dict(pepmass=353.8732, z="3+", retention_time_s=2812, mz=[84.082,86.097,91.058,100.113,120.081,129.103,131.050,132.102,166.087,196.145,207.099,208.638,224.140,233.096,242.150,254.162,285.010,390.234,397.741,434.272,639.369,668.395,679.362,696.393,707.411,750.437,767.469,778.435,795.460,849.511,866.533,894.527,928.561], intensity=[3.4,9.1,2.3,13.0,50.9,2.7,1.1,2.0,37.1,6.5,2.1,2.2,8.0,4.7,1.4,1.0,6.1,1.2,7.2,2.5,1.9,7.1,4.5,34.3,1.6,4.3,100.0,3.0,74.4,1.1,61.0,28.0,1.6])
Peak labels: y1+ +F (166.087), b2+ +RP (254.162), b5+ +RTQ (639.369), b6+ +G (696.393), b7+ +V (795.460), b8+ +V (894.527), b6-NH3+ (679.362), b7-NH3+ (778.435), a6+ (668.395), a7+ (767.469), a8+ (866.533), Imm-F (120.081)
Ranking:
* RPRTQGVVF [near certain]
Modifications: none
Chemical formula: C47H78N16O12
Matched intensity: 83%
Backbone bonds with an ion: 5 of 8
Protein: 5' exonuclease Apollo (DCLRE1B, Q9H816)
Neutral mass: 1058.598 Da

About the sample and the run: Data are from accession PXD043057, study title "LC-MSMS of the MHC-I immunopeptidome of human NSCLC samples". Source species: Homo sapiens. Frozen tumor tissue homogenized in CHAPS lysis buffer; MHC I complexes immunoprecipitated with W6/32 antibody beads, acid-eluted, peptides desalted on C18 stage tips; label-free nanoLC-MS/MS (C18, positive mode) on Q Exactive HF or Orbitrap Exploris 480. Sample details: material: lung tumor tissue; clinical group: non-small cell lung carcinoma; extract: MHC class I immunoprecipitation (W6/32), eluted peptides. Sample preparation did not include digestion with a protease.